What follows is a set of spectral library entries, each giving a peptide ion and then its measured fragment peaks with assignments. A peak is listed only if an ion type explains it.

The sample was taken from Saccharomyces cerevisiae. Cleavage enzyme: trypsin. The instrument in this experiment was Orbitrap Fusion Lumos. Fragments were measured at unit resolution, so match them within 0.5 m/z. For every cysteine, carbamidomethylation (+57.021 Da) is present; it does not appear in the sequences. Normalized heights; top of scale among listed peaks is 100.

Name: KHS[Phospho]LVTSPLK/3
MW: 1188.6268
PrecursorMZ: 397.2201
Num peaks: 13
129.09 48 y(1)-18
147.13 51 y(1)
242.22 11 y(2)-18
249.10 18 b(2)-17
260.21 73 y(2)
266.17 21 b(2)
335.24 25 b(3)-98
357.31 100 y(3)
358.21 26 y(3) 13C
444.33 38 y(4)
448.19 36 b(4)-98
545.34 46 y(5)
546.37 13 y(5) 13C
Certainty: 0.95

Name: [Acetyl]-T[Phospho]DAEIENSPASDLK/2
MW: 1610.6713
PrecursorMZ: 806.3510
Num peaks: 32
130.09 6 y(1)-17
147.15 15 y(1)
241.12 83 b(2)-98
260.25 23 y(2)
312.12 84 b(3)-98
357.30 7 y(3)-18
375.20 10 y(3)
382.17 7 a(3)
410.14 11 b(3)
441.14 100 b(4)-98
442.20 16 b(4)-98 13C
462.21 17 y(4)
528.28 6 y(10)-18(2+)
539.09 9 b(4)
554.26 19 b(5)-98
555.30 9 b(5)-98 13C
630.33 48 y(6)
631.44 12 y(6) 13C
683.24 14 b(6)-98
684.25 6 b(6)-98 13C
717.33 25 y(7)
718.41 6 y(7) 13C
814.35 10 y(8)-17
831.34 26 y(8)
832.32 7 y(8) 13C
942.45 12 y(9)-18
960.46 51 y(9)
961.45 17 y(9) 13C
1073.59 34 y(10)
1074.50 15 y(10) 13C
1202.50 10 y(11)
1203.55 7 y(11) 13C
Certainty: 0.99

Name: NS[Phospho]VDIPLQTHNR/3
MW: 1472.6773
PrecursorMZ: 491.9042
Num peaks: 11
175.11 15 y(1)
384.93 28 y(6)(2+)
398.10 22 b(4)-98
426.13 28 y(3)
433.48 100 y(7)(2+)
474.12 30 b(8)(2+)
527.34 39 y(4)
655.33 41 y(5)
656.19 16 y(5) 13C
865.42 47 y(7)
866.51 32 y(7) 13C
Certainty: 0.99

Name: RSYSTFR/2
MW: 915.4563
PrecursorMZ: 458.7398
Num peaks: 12
129.06 62 a(1)
157.09 54 y(1)-18
175.16 100 y(1)
244.14 37 b(2)
304.29 44 y(2)-18
389.23 21 b(3)-18
423.11 35 y(3)
494.25 21 b(4)
595.25 49 b(5)
673.27 34 y(5)
742.44 47 b(6)
760.46 72 y(6)
Certainty: 0.95

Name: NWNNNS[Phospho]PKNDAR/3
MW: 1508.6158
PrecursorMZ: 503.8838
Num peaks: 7
159.09 32 immonium W
246.16 100 y(2)
273.19 38 a(2)
350.95 24 y(6)(2+)
454.50 36 b(7)(2+)
475.14 12 y(4)
700.43 18 y(6)
Certainty: 0.95